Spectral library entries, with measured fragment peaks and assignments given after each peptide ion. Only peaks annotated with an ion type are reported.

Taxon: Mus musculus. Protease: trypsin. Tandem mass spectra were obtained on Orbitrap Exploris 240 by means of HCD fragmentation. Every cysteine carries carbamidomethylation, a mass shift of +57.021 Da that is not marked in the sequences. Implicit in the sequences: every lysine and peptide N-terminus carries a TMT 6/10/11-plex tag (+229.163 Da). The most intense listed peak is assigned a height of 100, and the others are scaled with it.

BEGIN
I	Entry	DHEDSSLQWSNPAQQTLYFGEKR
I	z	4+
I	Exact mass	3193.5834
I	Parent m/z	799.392
m/z          Int.         ion
141.100      9            int. PA-28
159.089      73           immonium W
169.095      10           int. PA
175.116      15           y1
212.099      9            int. NP
230.167      21           cleaved tag
241.628      8            b2^2+
297.151      17           int. PAQ
306.149      11           b3^2+
345.191      12           b1
363.661      50           b4^2+
398.171      25           b5-18^2+
407.176      33           b5^2+
425.208      8            int. PAQQ
441.687      80           b6-18^2+
450.692      34           b6^2+
482.248      24           b2
498.228      18           b7-18^2+
514.783      8            y6^2+
532.369      19           y2
571.261      23           b8^2+
611.289      17           b3
621.847      15           y8^2+
685.873      24           y9^2+
701.403      10           y4-17
718.428      15           y4
726.313      48           b4
741.390      22           y10-17^2+
749.901      30           y10^2+
785.419      24           y11^2+
813.344      18           b5
824.941      14           y12-18^2+
833.945      100          y12^2+
848.466      9            y5-17
865.495      23           y5
872.381      16           a6
882.365      38           b6-18
890.966      18           y13^2+
900.374      45           b6
925.974      8            y14-17^2+
934.480      19           y14^2+
985.464      18           a7
995.447      16           b7-18
1011.526     9            y6-17
1013.457     40           b7
1027.518     11           y15^2+
1028.554     26           y6
1141.515     36           b8
1141.639     15           y7
1242.684     23           y8
1353.712     11           y9-17
1370.738     20           y9
1498.800     11           y10
1569.838     8            y11
END
Confidence: 0.99

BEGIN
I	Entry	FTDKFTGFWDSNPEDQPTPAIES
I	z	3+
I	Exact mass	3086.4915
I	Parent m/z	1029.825
m/z          Int.         ion
120.079      14           immonium F
141.100      36           int. PA-28
169.094      100          int. PA
171.110      12           int. PT-28
181.095      17           int. PT-18
199.104      29           int. PT
209.089      9            int. PE-18
215.136      12           int. IE-28
217.079      25           y2-18
226.115      7            int. QP
227.099      22           int. PE
230.166      36           cleaved tag
243.130      24           int. IE
270.140      11           int. TPA
282.177      30           int. PAI
341.140      7            int. NPE
342.124      32           int. PED
348.170      8            y3
367.192      14           int. PTPA
377.233      11           b1
383.223      8            int. TPAI
411.217      27           int. PAIE
470.180      23           int. PEDQ
516.258      40           y5
593.304      45           b3
628.348      16           b7^2+
701.881      38           b8^2+
794.916      18           b9^2+
795.422      26           b9^2+ iso1
852.431      80           b10^2+
886.945      13           b11-18^2+
895.945      30           b11^2+
943.966      23           b12-18^2+
950.553      10           b4
952.966      82           b12^2+
1066.014     10           b14^2+
1097.630     9            b5
1115.014     13           b15-17^2+
1123.525     30           b15^2+
1255.686     7            b7
1374.758     8            a8
1402.757     8            b8
1703.859     9            b10
1904.926     9            b12
END
Confidence: 0.99

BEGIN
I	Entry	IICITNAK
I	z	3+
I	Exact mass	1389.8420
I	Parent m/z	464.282
m/z          Int.         ion
133.041      56           immonium C(cam)
215.136      5            int. IT
216.094      4            int. TN
230.166      68           cleaved tag
315.254      21           a1
343.249      76           b1
376.270      68           y1
428.338      9            a2
447.306      44           y2
456.331      100          b2
544.320      24           y3-17
561.347      56           y3
588.364      30           a3
616.359      98           b3
645.367      19           y4-17
662.394      22           y4
701.445      8            a4
729.442      10           b4
812.482      4            b5-18
END
Confidence: 0.99